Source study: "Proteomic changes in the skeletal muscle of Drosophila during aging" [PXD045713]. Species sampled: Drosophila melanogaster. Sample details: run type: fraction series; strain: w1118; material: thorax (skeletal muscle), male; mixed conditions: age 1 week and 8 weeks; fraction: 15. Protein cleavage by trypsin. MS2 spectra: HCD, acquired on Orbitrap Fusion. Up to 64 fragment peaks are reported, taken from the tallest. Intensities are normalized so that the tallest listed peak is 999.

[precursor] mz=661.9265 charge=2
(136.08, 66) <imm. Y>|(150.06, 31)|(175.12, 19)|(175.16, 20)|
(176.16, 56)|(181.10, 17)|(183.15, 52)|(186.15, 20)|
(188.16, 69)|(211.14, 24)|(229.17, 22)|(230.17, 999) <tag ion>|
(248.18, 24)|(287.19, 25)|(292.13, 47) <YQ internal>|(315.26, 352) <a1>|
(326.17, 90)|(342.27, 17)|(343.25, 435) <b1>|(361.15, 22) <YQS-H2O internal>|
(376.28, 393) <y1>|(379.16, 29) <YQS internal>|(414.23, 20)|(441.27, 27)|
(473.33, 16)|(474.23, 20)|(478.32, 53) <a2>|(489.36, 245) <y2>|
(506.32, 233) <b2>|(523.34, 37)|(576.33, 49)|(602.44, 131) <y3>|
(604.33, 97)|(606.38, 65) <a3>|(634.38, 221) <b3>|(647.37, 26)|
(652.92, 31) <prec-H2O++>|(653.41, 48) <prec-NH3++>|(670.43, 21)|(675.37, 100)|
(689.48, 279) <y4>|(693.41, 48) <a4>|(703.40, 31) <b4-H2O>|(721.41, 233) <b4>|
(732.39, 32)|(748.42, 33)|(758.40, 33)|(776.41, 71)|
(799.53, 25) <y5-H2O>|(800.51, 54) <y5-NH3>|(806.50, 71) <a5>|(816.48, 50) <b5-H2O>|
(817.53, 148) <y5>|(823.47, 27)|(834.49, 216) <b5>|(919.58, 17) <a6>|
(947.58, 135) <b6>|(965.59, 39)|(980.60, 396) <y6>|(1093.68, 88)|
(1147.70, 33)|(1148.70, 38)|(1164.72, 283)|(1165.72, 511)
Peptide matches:
1. (tmt)-IYQSLLK(tmt): very strong, 99%
Modified residues: a TMT 6/10/11-plex tag on the N-terminus and a TMT 6/10/11-plex tag on K7; Error: +0.7 ppm; Observed mass: 1321.838 Da